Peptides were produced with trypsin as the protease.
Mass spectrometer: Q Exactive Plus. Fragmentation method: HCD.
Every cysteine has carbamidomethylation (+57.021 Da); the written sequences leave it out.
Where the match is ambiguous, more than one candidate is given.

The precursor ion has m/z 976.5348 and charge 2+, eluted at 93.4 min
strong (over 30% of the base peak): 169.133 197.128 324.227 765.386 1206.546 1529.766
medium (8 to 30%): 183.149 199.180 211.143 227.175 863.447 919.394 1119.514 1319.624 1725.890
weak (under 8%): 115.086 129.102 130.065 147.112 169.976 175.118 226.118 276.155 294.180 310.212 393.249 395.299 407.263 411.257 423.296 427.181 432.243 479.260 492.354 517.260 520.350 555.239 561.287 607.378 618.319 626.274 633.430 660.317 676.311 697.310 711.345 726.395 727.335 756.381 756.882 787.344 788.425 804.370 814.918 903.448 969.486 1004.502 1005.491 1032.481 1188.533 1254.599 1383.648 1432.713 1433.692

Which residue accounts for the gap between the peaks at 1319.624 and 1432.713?
The match is leucine or isoleucine (L/I): gap 113.089, residue mass 113.084.

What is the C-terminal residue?
Residue: lysine (K).

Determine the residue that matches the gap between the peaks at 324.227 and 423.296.
It works out to 99.069, which fits valine (V) (residue mass 99.068).

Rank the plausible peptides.
LIPVPLLSSLDQDEGVEK (firm)

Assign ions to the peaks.
129.10,y1-18
147.11,y1
169.13,int PV-28
183.15,int IP-28
197.13,int PV
199.18,a2
211.14,int IP
227.18,b2
276.16,y2
294.18,int PVP
310.21,int IPV
324.23,b3
395.30,a4
407.26,int IPVP
411.26,int PLLS
423.30,b4
432.24,y4
492.35,a5
520.35,b5
561.29,y5
607.38,int PVPLLS
633.43,b6
660.32,y12^2
676.31,y6
756.38,y14-18^2
756.88,y14-18^2 iso1
765.39,y14^2
787.34,y7-17
804.37,y7
814.92,y15^2
863.45,y16^2
919.39,y8
1032.48,y9
1119.51,y10
1188.53,y11-18
1206.55,y11
1319.62,y12
1432.71,y13
1529.77,y14
1725.89,y16

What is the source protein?
DnaJ homologue subfamily C GRV2/DNAJC13 N-terminal domain-containing protein (AXG93_857s1430, A0A176WCD4), residues 1500 to 1517 (other genes whose proteins hold it: 1).

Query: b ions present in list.
b2, b3, b4, b5 and b6.

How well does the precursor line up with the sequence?
The deviation from the calculated m/z of 976.5330 is +1.9 ppm.

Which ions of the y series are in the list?
y1, y2, y4, y5, y6, y7, y8, y9, y10, y11, y12, y13, y14, y15 and y16.